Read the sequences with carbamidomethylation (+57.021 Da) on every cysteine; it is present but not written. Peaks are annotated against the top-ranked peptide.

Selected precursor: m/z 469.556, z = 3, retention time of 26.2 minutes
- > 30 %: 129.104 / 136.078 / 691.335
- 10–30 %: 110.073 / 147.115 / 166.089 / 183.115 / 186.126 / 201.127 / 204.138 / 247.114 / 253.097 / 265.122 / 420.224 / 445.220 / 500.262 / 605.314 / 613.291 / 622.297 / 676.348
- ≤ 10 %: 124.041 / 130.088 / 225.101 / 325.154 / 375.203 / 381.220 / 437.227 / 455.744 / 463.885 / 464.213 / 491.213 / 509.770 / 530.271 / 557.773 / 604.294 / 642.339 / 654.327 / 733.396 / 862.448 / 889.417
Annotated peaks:
136.08 → immonium Y
129.10 → y1-H2O+
110.07 → immonium H
147.12 → y1+
265.12 → a2+
605.31 → y5+
622.30 → y11++
676.35 → y6+
613.29 → y11-H2O++
253.10 → internal DH
500.26 → y9++
862.45 → y8+
130.09 → y1-NH3+
381.22 → y3+
463.89 → precursor-NH3+++
225.10 → internal HS
557.77 → y10++
ID: YEDHSVASHSFK - confident, 99%
Modifications: none
Chemical formula: C62H87N17O21
Calculated monoisotopic mass: 1405.6262 Da
Measured neutral mass: 1405.646 Da
Order not fixed by the main ion series: S5-V6, S8-H9, S10-F11

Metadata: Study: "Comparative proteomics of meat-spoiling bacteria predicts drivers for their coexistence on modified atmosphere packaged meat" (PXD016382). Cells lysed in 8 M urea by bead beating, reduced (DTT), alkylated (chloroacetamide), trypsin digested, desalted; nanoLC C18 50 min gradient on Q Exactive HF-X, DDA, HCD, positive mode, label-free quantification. Experimental condition: material: bacterial cells; medium: meat simulation medium; time: exponential growth phase. The protease here was trypsin. Instrument: Q Exactive HF-X; fragmentation: HCD.